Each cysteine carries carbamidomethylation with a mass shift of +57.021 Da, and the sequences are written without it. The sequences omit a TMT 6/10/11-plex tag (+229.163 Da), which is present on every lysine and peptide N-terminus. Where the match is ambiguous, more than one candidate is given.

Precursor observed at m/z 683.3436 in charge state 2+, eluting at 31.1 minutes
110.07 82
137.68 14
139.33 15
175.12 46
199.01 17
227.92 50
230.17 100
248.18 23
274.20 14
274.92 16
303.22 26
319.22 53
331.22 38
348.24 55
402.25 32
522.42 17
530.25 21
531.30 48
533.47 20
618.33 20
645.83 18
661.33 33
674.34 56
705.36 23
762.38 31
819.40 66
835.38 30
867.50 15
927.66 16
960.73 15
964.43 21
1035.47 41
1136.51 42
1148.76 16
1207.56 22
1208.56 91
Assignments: 175.12 [y1]; 661.33 [y7]; 835.38 [y9]; 964.43 [y10]; 1035.47 [y11]; 331.22 [b1]; 402.25 [b2]; 531.30 [b3]; 618.33 [b4]; 705.36 [b5]; 762.38 [b6]; 819.40 [b7]; 530.25 [y5-NH3]; 303.22 [a1]; 674.34 [parent-H2O²⁺]; 230.17 [tag ion]
Leading candidate: TAESSGGPSTSR
Match probability: 0.99
Formula: C51[13C]4H93N16[15N]O23
Precursor error: -0.6 ppm
Bond coverage: 8 of 11
From protein: General transcription and DNA repair factor IIH helicase/translocase subunit XPB (ERCC3, P19447)
Species: Homo sapiens

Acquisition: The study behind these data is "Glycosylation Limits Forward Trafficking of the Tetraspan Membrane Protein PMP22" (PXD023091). Sample species: Homo sapiens. Protease for the digest: trypsin. The data were collected using HCD fragmentation.